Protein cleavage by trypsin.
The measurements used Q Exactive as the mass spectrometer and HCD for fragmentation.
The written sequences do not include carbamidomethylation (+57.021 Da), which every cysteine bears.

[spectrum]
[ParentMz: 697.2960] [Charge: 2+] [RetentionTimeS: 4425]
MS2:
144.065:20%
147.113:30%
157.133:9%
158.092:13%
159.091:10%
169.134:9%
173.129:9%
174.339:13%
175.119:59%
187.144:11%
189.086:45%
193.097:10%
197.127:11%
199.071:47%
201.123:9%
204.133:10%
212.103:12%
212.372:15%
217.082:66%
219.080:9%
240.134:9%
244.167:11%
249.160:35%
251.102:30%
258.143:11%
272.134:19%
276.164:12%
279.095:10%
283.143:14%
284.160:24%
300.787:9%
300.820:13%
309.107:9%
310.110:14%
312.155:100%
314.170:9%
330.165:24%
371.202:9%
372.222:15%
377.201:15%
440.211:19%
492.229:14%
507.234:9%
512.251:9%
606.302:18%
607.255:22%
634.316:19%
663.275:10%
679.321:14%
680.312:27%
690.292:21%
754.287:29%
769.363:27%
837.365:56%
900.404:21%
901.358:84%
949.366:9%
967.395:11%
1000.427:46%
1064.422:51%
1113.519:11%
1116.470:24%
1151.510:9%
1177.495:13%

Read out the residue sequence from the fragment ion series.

Taking the precursor at m/z 697.2960 with its charge of 2+, we get a neutral mass of 1392.577 Da.

From the C-terminus, the y series, with water plus one proton (19.018) as its origin:
y1 147.113: +128.095 = K
y3 377.201: +230.088 = possibly E + T
y4 492.229: +115.028 = D
y5 607.255: +115.026 = D
y6 754.287: +147.032 = M(+15.99)
y7 901.358: +147.071 = F
y8 1064.422: +163.064 = Y
y9 1177.495: +113.073 = L/I
Gap between the last y ion and the whole peptide (MH+): 216.09 = possibly D + T, or E + S

Series: b; read from: N-terminus; start: a proton (1.007):
b2 217.082: +216.075 = possibly D + T, or E + S
b3 330.165: +113.083 = L/I

Reading, N- to C-terminus: [gap 216.075]LYFM[+15.9949]DD[gap 230.088]K (unresolved stretches are given as masses). Any L could be I.

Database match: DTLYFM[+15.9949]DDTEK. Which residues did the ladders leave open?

DT weighs 216.075, for the gap of 216.075.
TE weighs 230.090, for the gap of 230.088.
The whole peptide comes to 1392.576 Da, against 1392.577 measured.

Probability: 0.99
Assigned peaks:
147.113	y(1)
189.086	a(2)
199.071	b(2)-H2O
217.082	b(2)
258.143	y(2)-H2O
312.155	b(3)-H2O
330.165	b(3)
377.201	y(3)
492.229	y(4)
607.255	y(5)
690.292	y(6)-CH4SO
754.287	y(6)
837.365	y(7)-CH4SO
901.358	y(7)
1000.427	y(8)-CH4SO
1064.422	y(8)
1177.495	y(9)